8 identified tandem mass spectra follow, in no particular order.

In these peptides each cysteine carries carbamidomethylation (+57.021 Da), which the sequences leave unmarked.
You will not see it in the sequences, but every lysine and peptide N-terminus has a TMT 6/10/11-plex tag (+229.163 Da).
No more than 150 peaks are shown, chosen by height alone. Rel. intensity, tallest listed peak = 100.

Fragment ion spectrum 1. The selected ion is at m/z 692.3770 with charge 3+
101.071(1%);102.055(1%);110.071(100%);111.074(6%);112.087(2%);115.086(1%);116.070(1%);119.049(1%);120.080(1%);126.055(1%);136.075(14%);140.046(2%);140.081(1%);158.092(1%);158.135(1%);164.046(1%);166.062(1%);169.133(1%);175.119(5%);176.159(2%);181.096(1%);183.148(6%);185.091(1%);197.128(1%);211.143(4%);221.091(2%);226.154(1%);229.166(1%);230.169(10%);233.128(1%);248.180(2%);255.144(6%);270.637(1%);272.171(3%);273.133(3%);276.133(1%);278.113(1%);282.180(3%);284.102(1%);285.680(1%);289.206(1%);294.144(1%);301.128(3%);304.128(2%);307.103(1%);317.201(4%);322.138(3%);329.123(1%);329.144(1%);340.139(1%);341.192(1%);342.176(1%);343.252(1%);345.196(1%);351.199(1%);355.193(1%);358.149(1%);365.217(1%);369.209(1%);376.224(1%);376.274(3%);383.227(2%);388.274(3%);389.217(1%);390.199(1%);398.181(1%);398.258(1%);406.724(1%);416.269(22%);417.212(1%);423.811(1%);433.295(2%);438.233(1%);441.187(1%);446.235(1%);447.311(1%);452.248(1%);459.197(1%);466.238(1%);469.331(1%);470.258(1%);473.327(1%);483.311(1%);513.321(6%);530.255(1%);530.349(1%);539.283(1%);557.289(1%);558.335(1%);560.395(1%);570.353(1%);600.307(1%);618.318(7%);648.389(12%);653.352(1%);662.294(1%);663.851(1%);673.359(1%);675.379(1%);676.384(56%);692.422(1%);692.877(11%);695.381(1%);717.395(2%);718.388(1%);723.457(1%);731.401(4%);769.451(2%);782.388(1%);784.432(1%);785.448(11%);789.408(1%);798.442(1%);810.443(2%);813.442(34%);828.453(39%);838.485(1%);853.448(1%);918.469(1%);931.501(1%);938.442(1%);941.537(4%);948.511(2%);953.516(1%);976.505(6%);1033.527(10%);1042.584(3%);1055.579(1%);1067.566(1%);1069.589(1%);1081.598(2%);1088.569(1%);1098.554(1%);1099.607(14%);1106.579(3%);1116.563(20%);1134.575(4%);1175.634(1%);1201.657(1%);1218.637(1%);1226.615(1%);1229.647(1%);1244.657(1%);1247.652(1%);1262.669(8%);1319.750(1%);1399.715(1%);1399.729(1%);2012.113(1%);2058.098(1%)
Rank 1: SVPYHYGTLPLATSSPR
Confidence: confident, 99%
Monoisotopic mass: 2074.1050 Da
Protein: Actin interacting protein 3-like C-terminal domain-containing protein (NEMVEDRAFT_v1g240865, A7RUX7)
Observed mass: 2074.109 Da
Assignments:
110.071,imm H
111.074,imm H isotope
112.087,imm R-NH3
136.075,imm Y
158.092,y1-NH3
169.133,int(VP-CO)
175.119,y1
183.148,int(LP-CO)
185.091,int(SP)
197.128,int(VP)
211.143,int(LP)
221.091,int(YG)
230.169,intact tag
255.144,y2-NH3
272.171,y2
273.133,int(YH-CO)
282.180,int(PLA)
289.206,a1
301.128,int(YH)
304.128,int(YGT-H2O)
317.201,b1
322.138,int(YGT)
341.192,y3-H2O
342.176,y3-NH3
358.149,int(HYG)
369.209,int(GTLP)
383.227,int(PLAT)
388.274,a2
398.181,int(PYH)
398.258,b2-H2O
416.269,b2
446.235,y4
459.197,int(HYGT)
470.258,int(PLATS)
513.321,b3
530.255,y5-NH3
557.289,int(PLATSS)
600.307,y6-H2O
618.318,y6
648.389,a4
663.851,b10-H2O++
676.384,b4
731.401,y7
785.448,a5
810.443,y8-H2O
813.442,b5
828.453,y8
941.537,y9
948.511,a6
976.505,b6
1033.527,b7
1042.584,y10
1081.598,y11-H2O
1099.607,y11
1106.579,a8
1116.563,b8-H2O
1134.575,b8
1229.647,b9-H2O
1244.657,y12-H2O
1247.652,b9
1262.669,y12
1399.729,y13

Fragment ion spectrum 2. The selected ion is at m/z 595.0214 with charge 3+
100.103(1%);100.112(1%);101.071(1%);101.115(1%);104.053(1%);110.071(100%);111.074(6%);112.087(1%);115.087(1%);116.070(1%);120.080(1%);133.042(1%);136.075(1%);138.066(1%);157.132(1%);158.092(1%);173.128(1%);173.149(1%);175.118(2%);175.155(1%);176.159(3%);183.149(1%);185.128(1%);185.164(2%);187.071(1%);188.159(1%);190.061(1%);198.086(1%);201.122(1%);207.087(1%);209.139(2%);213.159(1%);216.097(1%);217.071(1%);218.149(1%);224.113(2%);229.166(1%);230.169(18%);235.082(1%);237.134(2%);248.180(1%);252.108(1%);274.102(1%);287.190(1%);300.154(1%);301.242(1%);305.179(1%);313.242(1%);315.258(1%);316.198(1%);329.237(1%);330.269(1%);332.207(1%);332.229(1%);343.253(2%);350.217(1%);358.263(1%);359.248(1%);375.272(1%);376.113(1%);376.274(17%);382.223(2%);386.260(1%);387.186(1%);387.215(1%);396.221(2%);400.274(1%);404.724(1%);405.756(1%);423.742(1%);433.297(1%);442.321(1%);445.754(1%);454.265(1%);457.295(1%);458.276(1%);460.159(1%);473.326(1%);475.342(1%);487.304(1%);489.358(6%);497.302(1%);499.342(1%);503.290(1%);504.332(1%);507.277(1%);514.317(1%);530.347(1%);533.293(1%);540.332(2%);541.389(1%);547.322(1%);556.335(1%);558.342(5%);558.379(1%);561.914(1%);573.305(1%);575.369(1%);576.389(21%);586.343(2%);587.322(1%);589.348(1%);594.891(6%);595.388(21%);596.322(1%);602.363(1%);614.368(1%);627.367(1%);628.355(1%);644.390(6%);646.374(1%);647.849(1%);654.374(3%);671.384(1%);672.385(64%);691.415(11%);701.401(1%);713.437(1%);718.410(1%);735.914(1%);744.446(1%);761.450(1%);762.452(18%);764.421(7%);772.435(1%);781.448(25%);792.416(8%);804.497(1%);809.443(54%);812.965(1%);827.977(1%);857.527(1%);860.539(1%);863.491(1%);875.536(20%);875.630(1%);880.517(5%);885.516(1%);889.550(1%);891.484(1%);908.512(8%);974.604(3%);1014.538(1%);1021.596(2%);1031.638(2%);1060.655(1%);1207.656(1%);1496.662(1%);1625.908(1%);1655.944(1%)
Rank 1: LGGTNHVIADSLK
Confidence: confident, 99%
Monoisotopic mass: 1782.0405 Da
Observed mass: 1782.042 Da
Assignments:
110.071,imm H
111.074,imm H isotope
157.132,int(IA-CO)
173.128,int(SL-CO)
185.128,int(IA)
185.164,int(VI-CO)
187.071,int(AD)
198.086,int(TN-H2O)
201.122,int(SL)
209.139,int(HV-CO)
213.159,int(VI)
216.097,int(TN)
224.113,int(NH-CO)
230.169,intact tag
237.134,int(HV)
252.108,int(NH)
274.102,int(ADS)
300.154,int(IAD)
315.258,a1
343.253,b1
350.217,int(HVI)
358.263,y1-H2O
359.248,y1-NH3
376.274,y1
387.186,int(IADS)
396.221,b6-H2O++
400.274,b2
445.754,b7-H2O++
457.295,b3
489.358,y2
530.347,a4
540.332,b4-H2O
556.335,y8++
558.342,b4
558.379,y3-H2O
576.389,y3
589.348,p-NH3+++
644.390,a5
647.849,b11++
654.374,b5-H2O
672.385,b5
691.415,y4
744.446,y5-H2O
762.452,y5
781.448,a6
792.416,b6-NH3
809.443,b6
857.527,y6-H2O
875.536,y6
880.517,a7
891.484,b7-NH3
908.512,b7
974.604,y7
1021.596,b8
1207.656,b10

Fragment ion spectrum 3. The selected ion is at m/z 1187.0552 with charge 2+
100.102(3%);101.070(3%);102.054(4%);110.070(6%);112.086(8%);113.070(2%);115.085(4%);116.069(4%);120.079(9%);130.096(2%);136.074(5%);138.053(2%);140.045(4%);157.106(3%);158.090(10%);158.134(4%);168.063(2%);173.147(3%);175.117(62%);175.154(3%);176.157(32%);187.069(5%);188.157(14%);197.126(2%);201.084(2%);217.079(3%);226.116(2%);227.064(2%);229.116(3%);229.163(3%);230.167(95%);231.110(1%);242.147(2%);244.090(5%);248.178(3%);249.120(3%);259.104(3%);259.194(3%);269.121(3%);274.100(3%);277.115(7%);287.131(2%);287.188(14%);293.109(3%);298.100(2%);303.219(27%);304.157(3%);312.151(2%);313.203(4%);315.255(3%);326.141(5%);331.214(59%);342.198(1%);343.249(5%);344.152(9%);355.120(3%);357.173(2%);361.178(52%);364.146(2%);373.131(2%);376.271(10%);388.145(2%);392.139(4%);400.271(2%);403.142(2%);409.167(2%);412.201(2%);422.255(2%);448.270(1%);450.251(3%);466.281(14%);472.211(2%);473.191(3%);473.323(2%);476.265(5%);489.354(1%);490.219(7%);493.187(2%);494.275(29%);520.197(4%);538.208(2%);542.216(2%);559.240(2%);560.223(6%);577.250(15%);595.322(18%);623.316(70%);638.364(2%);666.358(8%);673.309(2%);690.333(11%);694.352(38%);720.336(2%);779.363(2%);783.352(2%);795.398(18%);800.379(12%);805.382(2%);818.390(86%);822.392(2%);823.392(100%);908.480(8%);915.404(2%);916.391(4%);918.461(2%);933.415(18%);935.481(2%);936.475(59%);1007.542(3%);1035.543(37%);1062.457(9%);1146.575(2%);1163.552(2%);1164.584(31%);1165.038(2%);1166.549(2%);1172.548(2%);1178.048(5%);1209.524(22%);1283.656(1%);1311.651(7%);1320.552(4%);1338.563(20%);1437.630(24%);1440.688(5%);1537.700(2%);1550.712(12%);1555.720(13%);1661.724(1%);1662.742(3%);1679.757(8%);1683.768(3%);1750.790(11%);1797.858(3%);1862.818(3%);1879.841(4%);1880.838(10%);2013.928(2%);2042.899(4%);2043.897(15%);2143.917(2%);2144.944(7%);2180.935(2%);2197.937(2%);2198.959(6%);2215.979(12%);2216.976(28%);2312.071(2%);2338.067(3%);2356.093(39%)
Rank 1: TYEAEIVEFEDQLSEGER
Confidence: fairly confident, 90%
Monoisotopic mass: 2372.1223 Da
Protein: HMG box domain-containing protein (NEMVEDRAFT_v1g88472, A7RP25)
Observed mass: 2372.096 Da
Assignments:
101.070,imm Q
102.054,imm E
112.086,imm R-NH3
120.079,imm F
136.074,imm Y
157.106,y1-H2O
158.090,y1-NH3
175.117,y1
187.069,int(EG)
201.084,int(EA)
217.079,int(SE)
229.116,int(VE)
230.167,intact tag
242.147,int(QL)
244.090,int(DQ)
249.120,int(EF-CO)
259.104,int(EF-H2O)
274.100,int(SEG)
277.115,int(EF)
287.131,y2-NH3
293.109,int(YE)
303.219,a1
304.157,y2
331.214,b1
342.198,int(EIV)
344.152,y3-NH3
355.120,int(EDQ-H2O)
357.173,int(DQL)
361.178,y3
364.146,int(YEA)
373.131,int(EDQ)
392.139,int(FED)
403.142,int(SEGE)
466.281,a2
472.211,y4-H2O
473.191,y4-NH3
476.265,b2-H2O
490.219,y4
493.187,int(YEAE)
494.275,b2
520.197,int(FEDQ)
559.240,y5-H2O
560.223,y5-NH3
577.250,y5
595.322,a3
623.316,b3
666.358,a4
673.309,y6-NH3
690.333,y6
694.352,b4
795.398,a5
800.379,y7-H2O
805.382,b5-H2O
818.390,y7
823.392,b5
908.480,a6
915.404,y8-H2O
916.391,y8-NH3
918.461,b6-H2O
933.415,y8
936.475,b6
1007.542,a7
1035.543,b7
1062.457,y9
1146.575,b8-H2O
1164.584,b8
1178.048,p-H2O++
1209.524,y10
1283.656,a9
1311.651,b9
1320.552,y11-H2O
1338.563,y11
1437.630,y12
1440.688,b10
1537.700,b11-H2O
1550.712,y13
1555.720,b11
1662.742,y14-NH3
1679.757,y14
1683.768,b12
1750.790,y15
1862.818,y16-NH3
1879.841,y16
2042.899,y17

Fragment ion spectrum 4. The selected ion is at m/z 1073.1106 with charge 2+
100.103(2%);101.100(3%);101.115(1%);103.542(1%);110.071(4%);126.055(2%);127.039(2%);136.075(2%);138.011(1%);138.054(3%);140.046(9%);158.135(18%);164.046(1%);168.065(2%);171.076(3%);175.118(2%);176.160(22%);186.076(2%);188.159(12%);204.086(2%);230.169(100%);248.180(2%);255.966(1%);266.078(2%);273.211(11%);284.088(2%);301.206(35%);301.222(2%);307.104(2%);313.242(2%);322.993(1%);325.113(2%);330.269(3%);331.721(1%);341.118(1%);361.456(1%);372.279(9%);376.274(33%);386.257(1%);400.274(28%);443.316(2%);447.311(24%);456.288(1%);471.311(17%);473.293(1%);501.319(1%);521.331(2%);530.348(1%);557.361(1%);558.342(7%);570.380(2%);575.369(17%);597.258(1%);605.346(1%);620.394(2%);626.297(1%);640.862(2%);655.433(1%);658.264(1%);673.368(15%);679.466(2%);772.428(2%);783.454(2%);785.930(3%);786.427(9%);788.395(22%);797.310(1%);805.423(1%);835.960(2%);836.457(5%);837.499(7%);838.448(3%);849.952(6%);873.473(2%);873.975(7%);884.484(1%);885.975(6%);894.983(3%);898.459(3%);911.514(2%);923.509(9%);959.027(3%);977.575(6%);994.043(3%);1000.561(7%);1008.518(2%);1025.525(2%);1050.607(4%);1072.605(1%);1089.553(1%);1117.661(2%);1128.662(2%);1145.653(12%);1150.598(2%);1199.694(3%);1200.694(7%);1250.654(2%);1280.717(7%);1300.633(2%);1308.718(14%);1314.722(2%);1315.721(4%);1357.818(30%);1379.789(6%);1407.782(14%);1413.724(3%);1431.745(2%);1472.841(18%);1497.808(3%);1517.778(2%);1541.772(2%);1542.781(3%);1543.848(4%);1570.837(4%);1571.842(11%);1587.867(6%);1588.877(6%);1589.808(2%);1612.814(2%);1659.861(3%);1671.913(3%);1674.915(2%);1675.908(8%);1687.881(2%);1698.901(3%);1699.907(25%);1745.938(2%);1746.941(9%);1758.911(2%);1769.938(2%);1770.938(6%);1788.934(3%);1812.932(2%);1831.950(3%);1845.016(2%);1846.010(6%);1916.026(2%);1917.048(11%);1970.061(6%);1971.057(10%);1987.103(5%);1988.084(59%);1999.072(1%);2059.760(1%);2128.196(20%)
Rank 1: AVASDDKYVYQAK
Confidence: confident, 99%
Monoisotopic mass: 2144.2086 Da
Protein: Uncharacterized protein (NEMVEDRAFT_v1g207295, A7S5X4)
Observed mass: 2144.207 Da
Assignments:
136.075,imm Y
230.169,intact tag
273.211,a1
301.206,b1
372.279,a2
376.274,y1
400.274,b2
443.316,a3
447.311,y2
471.311,b3
473.293,int(DK)
530.348,a4
557.361,y3-H2O
558.342,b4
575.369,y3
620.394,int(KYV)
673.368,b5
783.454,int(KYVY)
785.930,b10++
788.395,b6
837.499,y5
849.952,b11++
873.473,y11++
1000.561,y6
1117.661,a7
1145.653,b7
1280.717,a8
1308.718,b8
1357.818,y7
1379.789,a9
1407.782,b9
1472.841,y8
1570.837,b10
1587.867,y9
1588.877,y9 isotope
1674.915,y10
1698.901,b11
1745.938,y11
1769.938,b12
1845.016,y12

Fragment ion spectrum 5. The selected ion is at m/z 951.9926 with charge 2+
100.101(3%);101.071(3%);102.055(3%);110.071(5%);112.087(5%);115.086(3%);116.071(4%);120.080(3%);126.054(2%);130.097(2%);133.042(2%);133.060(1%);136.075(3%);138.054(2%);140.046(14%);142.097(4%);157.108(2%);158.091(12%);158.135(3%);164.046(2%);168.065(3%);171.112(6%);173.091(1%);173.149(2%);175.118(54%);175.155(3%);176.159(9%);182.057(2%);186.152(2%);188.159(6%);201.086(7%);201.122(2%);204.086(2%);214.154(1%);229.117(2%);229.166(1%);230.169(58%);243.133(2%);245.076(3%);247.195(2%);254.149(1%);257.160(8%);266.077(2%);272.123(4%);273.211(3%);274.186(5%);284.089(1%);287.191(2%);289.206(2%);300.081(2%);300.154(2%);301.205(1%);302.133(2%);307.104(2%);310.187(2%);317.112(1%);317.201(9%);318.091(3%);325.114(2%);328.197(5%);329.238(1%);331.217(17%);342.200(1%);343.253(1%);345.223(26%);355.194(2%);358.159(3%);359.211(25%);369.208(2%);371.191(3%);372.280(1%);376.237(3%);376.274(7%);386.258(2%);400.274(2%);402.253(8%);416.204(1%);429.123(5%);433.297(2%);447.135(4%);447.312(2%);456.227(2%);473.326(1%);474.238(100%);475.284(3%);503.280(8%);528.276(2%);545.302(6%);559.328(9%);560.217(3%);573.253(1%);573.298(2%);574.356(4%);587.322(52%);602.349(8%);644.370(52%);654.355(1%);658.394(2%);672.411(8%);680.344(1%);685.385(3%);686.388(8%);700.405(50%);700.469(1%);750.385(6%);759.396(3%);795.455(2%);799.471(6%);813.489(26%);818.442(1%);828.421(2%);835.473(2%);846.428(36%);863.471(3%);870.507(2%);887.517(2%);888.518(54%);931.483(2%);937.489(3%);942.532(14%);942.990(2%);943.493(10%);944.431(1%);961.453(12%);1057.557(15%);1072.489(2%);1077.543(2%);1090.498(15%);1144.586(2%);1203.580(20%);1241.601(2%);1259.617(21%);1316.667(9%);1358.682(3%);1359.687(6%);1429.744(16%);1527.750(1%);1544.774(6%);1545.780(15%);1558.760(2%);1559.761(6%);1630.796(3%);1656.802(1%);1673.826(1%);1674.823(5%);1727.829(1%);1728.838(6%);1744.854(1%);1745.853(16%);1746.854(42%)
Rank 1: EDLIIEDSDVAEAVR
Confidence: confident, 99%
Monoisotopic mass: 1901.9785 Da
Protein: Cytochrome b-c1 complex subunit 7 (NEMVEDRAFT_v1g170417, A7SGK8)
Observed mass: 1901.971 Da
Assignments:
102.055,imm E
112.087,imm R-NH3
157.108,y1-H2O
158.091,y1-NH3
171.112,int(VA)
173.091,int(AE-CO)
175.118,y1
201.086,int(AE)
201.122,int(DL-CO)
229.117,int(DL)
230.169,intact tag
243.133,int(IE)
245.076,int(ED)
257.160,y2-NH3
272.123,int(AEA)
274.186,y2
300.081,int(DSD-H2O)
300.154,int(VAE)
302.133,int(SDV)
318.091,int(DSD)
328.197,y3-NH3
331.217,a1
342.200,int(DLI)
345.223,y3
358.159,int(IED)
359.211,b1
371.191,int(VAEA)
447.135,int(EDSD)
456.227,b2-H2O
474.238,b2
528.276,y5-NH3
545.302,y5
559.328,a3
587.322,b3
644.370,y6
672.411,a4
700.405,b4
759.396,y7
813.489,b5
828.421,y8-H2O
846.428,y8
942.532,b6
942.990,p-H2O++
944.431,y9-NH3
961.453,y9
1057.557,b7
1072.489,y10-H2O
1090.498,y10
1144.586,b8
1203.580,y11
1241.601,b9-H2O
1259.617,b9
1316.667,y12
1358.682,b10
1527.750,y14-NH3
1544.774,y14
1558.760,b12

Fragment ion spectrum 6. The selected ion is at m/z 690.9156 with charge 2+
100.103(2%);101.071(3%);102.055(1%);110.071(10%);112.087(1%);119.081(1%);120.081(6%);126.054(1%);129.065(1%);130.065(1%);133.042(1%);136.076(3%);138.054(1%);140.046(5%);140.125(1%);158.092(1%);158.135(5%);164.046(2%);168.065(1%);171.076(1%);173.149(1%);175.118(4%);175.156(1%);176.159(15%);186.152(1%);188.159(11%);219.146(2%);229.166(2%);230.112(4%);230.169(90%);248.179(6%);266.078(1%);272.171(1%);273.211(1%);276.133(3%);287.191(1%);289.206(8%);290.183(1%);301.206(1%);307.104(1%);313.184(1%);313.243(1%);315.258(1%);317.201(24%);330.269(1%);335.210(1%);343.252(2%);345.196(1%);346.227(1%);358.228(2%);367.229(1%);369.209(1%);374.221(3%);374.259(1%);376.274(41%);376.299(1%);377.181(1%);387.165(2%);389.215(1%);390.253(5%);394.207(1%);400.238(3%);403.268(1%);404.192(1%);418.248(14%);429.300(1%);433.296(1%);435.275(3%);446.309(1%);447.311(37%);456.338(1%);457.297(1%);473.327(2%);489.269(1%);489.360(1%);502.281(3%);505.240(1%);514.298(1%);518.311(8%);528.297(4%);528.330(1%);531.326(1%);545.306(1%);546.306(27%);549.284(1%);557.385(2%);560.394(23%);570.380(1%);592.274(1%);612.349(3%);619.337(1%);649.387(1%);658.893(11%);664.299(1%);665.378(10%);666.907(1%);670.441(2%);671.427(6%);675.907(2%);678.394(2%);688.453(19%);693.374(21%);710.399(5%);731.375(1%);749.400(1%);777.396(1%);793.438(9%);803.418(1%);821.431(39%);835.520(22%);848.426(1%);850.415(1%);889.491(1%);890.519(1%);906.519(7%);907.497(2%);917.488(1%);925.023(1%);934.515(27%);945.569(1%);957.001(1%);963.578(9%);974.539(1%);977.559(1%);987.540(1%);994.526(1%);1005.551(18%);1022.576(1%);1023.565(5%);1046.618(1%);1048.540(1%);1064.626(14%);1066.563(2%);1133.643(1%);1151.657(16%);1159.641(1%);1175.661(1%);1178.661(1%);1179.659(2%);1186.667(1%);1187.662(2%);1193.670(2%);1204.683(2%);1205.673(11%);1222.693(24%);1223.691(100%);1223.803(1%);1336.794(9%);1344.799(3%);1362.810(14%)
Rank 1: STQFQLAK
Confidence: confident, 99%
Monoisotopic mass: 1379.8178 Da
Protein: PRA1 family protein (NEMVEDRAFT_v1g110754, A7SAD5)
Observed mass: 1379.817 Da
Assignments:
101.071,imm Q
120.081,imm F
230.112,int(TQ)
230.169,intact tag
276.133,int(QF)
289.206,a1
313.184,int(QLA)
317.201,b1
376.274,y1
377.181,int(TQF)
389.215,int(FQL)
390.253,a2
400.238,b2-H2O
404.192,int(QFQ)
418.248,b2
429.300,y2-H2O
447.311,y2
505.240,int(TQFQ)
518.311,a3
528.297,b3-H2O
546.306,b3
560.394,y3
665.378,a4
670.441,y4-H2O
671.427,y4-NH3
688.453,y4
693.374,b4
793.438,a5
803.418,b5-H2O
821.431,b5
835.520,y5
906.519,a6
917.488,b6-NH3
934.515,b6
963.578,y6
977.559,a7
987.540,b7-H2O
1005.551,b7
1046.618,y7-H2O
1064.626,y7

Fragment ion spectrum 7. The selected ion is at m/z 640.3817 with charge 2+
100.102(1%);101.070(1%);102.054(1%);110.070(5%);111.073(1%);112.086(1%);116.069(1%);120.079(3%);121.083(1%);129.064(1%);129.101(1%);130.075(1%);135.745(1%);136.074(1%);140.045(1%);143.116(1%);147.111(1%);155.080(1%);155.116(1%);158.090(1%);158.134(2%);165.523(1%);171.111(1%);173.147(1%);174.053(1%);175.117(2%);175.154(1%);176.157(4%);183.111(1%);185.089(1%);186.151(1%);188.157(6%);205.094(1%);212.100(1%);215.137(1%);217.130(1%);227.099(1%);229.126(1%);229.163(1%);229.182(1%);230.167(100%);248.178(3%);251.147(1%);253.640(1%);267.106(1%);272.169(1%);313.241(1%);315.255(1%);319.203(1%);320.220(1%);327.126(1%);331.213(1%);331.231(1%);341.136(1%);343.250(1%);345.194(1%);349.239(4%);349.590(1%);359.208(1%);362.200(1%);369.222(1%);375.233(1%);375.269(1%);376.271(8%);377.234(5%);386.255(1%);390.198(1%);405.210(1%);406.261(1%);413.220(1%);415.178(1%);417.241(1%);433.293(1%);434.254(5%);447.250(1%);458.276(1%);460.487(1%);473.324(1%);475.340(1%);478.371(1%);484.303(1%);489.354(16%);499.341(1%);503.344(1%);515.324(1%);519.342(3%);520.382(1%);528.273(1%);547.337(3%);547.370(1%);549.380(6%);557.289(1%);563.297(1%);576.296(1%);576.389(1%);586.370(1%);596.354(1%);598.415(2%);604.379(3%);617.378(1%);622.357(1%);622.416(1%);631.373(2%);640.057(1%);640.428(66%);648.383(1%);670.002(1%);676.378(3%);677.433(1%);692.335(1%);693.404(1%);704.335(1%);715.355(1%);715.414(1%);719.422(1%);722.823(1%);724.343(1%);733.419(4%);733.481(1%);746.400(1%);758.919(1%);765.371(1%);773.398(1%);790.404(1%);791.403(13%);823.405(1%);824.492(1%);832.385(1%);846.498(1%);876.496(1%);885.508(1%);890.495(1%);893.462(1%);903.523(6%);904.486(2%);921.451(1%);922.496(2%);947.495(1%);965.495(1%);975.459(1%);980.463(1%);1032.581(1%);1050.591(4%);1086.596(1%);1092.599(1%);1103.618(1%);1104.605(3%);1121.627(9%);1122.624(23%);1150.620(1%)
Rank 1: FGIEDLK
Confidence: confident, 99%
Monoisotopic mass: 1278.7589 Da
Protein: Thymocyte nuclear protein 1 (NEMVEDRAFT_v1g183084, A7RXH3)
Observed mass: 1278.749 Da
Assignments:
102.054,imm E
120.079,imm F
121.083,imm F isotope
230.167,intact tag
349.239,a1
376.271,y1
377.234,b1
406.261,a2
415.178,int(GIED)
434.254,b2
489.354,y2
519.342,a3
547.337,b3
586.370,y3-H2O
604.379,y3
631.373,p-H2O++
648.383,a4
676.378,b4
715.414,y4-H2O
733.419,y4
773.398,b5-H2O
791.403,b5
846.498,y5
876.496,a6
885.508,y6-H2O
903.523,y6
904.486,b6

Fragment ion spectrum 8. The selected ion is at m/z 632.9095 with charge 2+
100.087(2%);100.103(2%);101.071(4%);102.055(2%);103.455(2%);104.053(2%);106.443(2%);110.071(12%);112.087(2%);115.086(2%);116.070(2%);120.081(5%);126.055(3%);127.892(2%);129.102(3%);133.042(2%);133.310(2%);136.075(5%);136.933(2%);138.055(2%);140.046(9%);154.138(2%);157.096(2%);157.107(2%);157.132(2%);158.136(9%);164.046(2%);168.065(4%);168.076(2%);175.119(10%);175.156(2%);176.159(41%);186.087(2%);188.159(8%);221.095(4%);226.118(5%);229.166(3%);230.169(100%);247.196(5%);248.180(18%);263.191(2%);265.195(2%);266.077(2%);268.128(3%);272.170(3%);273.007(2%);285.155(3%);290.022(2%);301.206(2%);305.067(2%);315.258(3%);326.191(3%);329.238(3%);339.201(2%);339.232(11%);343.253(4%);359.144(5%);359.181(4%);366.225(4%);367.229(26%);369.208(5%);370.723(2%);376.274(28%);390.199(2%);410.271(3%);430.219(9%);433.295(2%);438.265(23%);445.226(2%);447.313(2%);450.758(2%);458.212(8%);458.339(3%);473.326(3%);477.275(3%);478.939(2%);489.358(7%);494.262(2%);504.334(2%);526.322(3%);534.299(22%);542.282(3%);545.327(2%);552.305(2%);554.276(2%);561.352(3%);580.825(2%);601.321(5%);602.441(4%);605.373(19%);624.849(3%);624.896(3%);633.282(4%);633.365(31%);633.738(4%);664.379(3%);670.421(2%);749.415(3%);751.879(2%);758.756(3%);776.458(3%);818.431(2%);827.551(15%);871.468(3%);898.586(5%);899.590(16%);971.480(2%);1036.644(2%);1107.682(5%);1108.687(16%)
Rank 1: HAPQILK
Confidence: fairly confident, 85%
Monoisotopic mass: 1263.8069 Da
Protein: Signal transducer and activator of transcription (NEMVEDRAFT_v1g241935, A7S084)
Observed mass: 1263.804 Da
Assignments:
101.071,imm Q
110.071,imm H
230.169,intact tag
339.201,int(PQI)
339.232,a1
367.229,b1
376.274,y1
410.271,a2
438.265,b2
489.358,y2
602.441,y3
776.458,b5
827.551,y5
898.586,y6

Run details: This one is from Nematostella vectensis. The enzyme used for digestion was trypsin. Instrument used: Q Exactive.